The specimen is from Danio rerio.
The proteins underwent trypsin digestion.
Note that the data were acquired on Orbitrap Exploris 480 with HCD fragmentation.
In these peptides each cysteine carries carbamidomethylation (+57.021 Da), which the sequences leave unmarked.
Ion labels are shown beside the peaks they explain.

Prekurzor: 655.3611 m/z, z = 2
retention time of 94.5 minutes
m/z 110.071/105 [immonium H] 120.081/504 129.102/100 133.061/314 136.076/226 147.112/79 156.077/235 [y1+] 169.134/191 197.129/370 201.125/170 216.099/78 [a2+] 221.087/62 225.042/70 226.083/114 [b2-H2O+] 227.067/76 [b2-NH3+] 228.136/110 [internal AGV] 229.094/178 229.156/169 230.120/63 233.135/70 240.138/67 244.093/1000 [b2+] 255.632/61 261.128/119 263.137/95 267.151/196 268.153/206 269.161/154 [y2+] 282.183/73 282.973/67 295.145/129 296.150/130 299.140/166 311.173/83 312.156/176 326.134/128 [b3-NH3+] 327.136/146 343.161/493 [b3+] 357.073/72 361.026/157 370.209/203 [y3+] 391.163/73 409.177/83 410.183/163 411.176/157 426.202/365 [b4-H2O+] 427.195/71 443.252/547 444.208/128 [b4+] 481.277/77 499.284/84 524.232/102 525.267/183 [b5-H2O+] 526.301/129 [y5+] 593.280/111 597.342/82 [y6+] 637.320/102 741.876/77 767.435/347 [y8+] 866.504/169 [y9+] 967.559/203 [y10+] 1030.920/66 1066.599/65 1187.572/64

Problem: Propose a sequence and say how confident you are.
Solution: DQVTVIGAGVTLH - almost certain, 99%

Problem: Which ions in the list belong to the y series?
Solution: y1, y2, y3, y5, y6, y8, y9 and y10.